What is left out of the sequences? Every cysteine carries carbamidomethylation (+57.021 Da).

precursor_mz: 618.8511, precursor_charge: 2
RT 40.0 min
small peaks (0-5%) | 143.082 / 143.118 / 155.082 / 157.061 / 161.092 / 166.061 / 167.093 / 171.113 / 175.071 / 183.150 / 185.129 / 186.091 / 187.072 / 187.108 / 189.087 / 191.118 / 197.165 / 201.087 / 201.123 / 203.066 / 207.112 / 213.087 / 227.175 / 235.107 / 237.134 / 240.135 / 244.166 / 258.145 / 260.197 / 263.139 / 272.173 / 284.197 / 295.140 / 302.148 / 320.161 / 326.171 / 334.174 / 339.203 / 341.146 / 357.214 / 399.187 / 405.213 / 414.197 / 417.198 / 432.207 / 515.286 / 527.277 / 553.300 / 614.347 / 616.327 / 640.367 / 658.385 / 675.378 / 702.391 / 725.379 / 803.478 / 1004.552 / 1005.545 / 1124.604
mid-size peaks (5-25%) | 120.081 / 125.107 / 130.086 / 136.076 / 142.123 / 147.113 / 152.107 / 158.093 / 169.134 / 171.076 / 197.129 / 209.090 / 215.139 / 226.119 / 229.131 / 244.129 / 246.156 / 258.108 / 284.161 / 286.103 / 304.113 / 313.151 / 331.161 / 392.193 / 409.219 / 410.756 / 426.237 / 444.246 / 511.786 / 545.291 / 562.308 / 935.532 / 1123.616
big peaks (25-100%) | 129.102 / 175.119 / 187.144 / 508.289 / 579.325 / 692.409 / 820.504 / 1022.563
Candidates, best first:
1. LTSDKLAVYAR [0.99]
Mods: none; Monoisotopic mass: 1235.6874 Da; Intensity explained: 69%; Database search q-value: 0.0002; Taxon: Treponema denticola; Order taken from the database: none
Interpreted peaks: 136.076 -> imm. Y | 143.118 -> internal-AV-CO | 158.093 -> y(1)-NH3 | 161.092 -> internal-TS-CO | 171.076 -> internal-TS-H2O | 171.113 -> internal-AV | 175.071 -> internal-SD-CO | 175.119 -> y(1) | 185.129 -> internal-LA | 187.144 -> a(2) | 189.087 -> internal-TS | 197.129 -> b(2)-H2O | 203.066 -> internal-SD | 207.112 -> internal-YA-CO | 215.139 -> b(2) | 229.131 -> y(2)-NH3 | 235.107 -> internal-YA | 244.129 -> internal-DK | 246.156 -> y(2) | 263.139 -> internal-VY | 284.161 -> b(3)-H2O | 284.197 -> internal-LAV | 286.103 -> internal-TSD-H2O | 304.113 -> internal-TSD | 313.151 -> internal-SDK-H2O | 331.161 -> internal-SDK | 334.174 -> internal-AVY | 357.214 -> internal-DKL | 392.193 -> y(3)-NH3 | 399.187 -> b(4)-H2O | 405.213 -> internal-AVYA | 409.219 -> y(3) | 410.756 -> y(7)++ | 417.198 -> b(4) | 432.207 -> internal-TSDK | 444.246 -> internal-SDKL | 508.289 -> y(4) | 511.786 -> y(9)++ | 527.277 -> b(5)-H2O | 545.291 -> b(5) | 553.300 -> y(10)-H2O++ | 562.308 -> y(10)++ | 579.325 -> y(5) | 640.367 -> b(6)-H2O | 675.378 -> y(6)-NH3 | 692.409 -> y(6) | 803.478 -> y(7)-NH3 | 820.504 -> y(7) | 935.532 -> y(8) | 1004.552 -> y(9)-H2O | 1005.545 -> y(9)-NH3 | 1022.563 -> y(9) | 1123.616 -> y(10)

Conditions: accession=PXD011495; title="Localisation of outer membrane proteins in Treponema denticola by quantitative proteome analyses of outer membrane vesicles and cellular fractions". The sample originates from Treponema denticola ATCC 35405. Conditions of this sample: strain: ATCC 35405. Proteolysis was carried out with trypsin. What were the spectra measured on? Q Exactive.